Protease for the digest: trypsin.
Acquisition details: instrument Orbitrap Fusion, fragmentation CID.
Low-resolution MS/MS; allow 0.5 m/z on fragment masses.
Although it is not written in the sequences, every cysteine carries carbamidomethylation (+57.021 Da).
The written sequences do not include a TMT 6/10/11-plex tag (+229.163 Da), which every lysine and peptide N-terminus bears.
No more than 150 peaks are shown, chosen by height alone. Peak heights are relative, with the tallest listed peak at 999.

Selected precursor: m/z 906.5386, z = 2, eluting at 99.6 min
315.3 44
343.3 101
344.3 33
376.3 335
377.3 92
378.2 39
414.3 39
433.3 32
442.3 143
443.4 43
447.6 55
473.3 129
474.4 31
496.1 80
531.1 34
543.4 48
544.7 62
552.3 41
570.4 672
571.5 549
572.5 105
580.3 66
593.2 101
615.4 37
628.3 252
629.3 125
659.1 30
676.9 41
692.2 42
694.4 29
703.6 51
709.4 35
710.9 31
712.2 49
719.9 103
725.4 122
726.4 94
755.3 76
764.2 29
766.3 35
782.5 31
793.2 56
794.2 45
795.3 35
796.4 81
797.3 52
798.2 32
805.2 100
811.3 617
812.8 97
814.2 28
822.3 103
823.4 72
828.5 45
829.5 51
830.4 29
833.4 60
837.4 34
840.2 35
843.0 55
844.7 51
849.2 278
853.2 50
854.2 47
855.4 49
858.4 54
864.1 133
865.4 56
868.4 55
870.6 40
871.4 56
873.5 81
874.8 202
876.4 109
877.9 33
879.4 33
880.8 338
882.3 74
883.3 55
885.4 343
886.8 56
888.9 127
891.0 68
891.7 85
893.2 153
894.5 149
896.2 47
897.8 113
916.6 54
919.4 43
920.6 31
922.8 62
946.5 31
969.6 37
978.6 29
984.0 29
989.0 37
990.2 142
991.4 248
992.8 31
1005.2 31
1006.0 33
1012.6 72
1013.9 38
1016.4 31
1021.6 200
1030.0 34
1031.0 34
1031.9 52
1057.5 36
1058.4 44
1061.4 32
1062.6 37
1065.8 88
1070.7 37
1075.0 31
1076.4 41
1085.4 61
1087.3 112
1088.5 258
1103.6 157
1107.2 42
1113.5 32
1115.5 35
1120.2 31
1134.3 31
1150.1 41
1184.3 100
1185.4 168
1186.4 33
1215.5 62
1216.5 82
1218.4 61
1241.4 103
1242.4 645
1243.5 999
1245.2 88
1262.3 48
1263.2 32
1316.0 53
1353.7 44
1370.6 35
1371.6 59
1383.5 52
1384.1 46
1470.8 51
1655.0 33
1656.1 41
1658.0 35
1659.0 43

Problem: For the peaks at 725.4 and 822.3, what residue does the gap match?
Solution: Spacing 96.9 -> proline (P), residue mass 97.1.

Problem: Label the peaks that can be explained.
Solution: 376.3: y(1), 473.3: y(2), 570.4: y(3), 796.4: y(5), 496.1: y(7)++, 593.2: y(9)++, 343.3: b(1), 442.3: b(2), 628.3: b(4), 725.4: b(5), 822.3: b(6), 919.4: b(7), 1113.5: b(9), 1242.4: b(10), 552.3: y(3)-H2O, 1353.7: y(11)-NH3, 315.3: a(1), 414.3: a(2), 543.4: a(3), 897.8: precursor-H2O++, 377.3: y(1) M+1, 443.4: b(2) M+1, 474.4: y(2) M+1, 629.3: b(4) M+1, 797.3: y(5) M+1

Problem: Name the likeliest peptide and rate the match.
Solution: LVEGPPPPPEPPK
Estimated confidence: 0.99
Alternatives: n/a